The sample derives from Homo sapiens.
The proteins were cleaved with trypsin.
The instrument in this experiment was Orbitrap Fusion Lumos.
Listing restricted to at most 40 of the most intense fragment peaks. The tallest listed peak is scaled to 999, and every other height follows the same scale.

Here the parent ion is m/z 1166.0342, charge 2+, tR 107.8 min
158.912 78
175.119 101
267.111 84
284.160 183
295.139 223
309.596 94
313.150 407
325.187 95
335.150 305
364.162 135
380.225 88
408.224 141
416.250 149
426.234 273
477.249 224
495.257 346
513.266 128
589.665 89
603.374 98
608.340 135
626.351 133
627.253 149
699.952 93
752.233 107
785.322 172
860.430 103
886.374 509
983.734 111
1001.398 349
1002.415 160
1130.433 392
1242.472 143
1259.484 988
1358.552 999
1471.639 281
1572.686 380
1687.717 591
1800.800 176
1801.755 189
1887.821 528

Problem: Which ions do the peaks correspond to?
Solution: y(1) = 175.12, b(4)-H2O = 313.15, y(2) = 335.15, b(5)-H2O = 426.23, b(6)-H2O = 513.27, b(7)-H2O = 626.35, y(4) = 627.25, y(6) = 785.32, b(9) = 860.43, y(7) = 886.37, y(8) = 1001.40, y(9) = 1130.43, y(10)-NH3 = 1242.47, y(10) = 1259.48, y(11) = 1358.55, y(12) = 1471.64, y(13) = 1572.69, y(14) = 1687.72, y(15) = 1800.80, y(16) = 1887.82

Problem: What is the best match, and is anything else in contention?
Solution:
#1 AASTISIDTLVEEDTGTYEC(cam)R (0.99)